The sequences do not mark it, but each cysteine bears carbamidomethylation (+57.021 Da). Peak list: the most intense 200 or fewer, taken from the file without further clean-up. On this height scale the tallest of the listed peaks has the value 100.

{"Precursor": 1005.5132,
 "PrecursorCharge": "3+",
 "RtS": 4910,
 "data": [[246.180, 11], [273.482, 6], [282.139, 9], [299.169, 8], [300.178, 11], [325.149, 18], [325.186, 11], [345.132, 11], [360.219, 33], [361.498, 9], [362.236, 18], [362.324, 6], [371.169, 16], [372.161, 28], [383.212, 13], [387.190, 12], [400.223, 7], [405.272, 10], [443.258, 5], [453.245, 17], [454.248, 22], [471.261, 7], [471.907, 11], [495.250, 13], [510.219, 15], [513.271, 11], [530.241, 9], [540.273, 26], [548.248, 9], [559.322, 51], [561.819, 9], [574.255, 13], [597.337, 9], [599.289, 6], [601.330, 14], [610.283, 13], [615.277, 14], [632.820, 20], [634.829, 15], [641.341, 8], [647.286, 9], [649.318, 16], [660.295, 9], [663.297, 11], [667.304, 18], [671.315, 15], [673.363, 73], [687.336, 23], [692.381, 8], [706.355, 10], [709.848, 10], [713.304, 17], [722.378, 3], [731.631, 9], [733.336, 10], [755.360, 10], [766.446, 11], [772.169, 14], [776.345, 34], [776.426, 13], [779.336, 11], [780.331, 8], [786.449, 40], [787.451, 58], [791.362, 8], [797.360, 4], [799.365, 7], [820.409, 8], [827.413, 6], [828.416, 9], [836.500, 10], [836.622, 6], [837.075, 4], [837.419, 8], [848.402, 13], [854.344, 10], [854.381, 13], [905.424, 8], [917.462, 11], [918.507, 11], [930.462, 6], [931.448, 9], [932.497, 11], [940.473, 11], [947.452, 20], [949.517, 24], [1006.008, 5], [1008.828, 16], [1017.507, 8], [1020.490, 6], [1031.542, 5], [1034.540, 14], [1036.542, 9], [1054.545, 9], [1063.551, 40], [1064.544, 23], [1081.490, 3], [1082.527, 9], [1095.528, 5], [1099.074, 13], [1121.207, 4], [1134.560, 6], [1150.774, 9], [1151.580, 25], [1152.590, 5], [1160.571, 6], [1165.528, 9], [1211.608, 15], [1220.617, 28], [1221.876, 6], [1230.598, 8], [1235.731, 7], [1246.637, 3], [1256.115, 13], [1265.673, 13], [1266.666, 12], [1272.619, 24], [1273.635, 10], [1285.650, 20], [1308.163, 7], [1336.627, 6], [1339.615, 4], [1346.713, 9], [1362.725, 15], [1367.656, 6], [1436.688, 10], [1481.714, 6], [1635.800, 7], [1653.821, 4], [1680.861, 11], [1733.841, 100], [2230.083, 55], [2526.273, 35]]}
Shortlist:
  NAITASFNQFGITDATVISNYLNQANVK (90%)
Mods: none
Theoretical neutral mass: 3013.5145 Da
Matched intensity: 34%
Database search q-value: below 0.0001
Protein match: Starch-binding associating with outer membrane (SAMN05444388_11435, A0A1M5UL23)
Position in protein: 359-386
Protein's organism: Flavobacterium johnsoniae
Identified fragments: 246.180 y2, 299.169 b3, 360.219 y3, 387.190 internal GITD, 400.223 b4, 443.258 a5, 453.245 b5-H2O, 471.261 b5, 540.273 b6-H2O, 559.322 y5, 673.363 y6, 687.336 b7-H2O, 786.449 y7, 932.497 y17(2+), 947.452 b9, 949.517 y8, 1034.540 y19(2+), 1063.551 y9, 1220.617 y22-NH3(2+), 1246.637 b12-H2O, 1272.619 y23(2+), 1308.163 y24(2+), 1362.725 y12, 1733.841 b17-H2O, 2526.273 y23-H2O

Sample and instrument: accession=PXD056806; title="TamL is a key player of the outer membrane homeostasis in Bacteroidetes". The analysed material came from Flavobacterium johnsoniae. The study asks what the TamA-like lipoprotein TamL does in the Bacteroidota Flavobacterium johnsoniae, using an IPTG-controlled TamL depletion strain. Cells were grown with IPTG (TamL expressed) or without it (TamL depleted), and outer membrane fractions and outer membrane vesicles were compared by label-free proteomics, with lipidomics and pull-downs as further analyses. Experimental condition: medium: CYE medium. The digest was prepared with trypsin. Recorded on timsTOF Pro.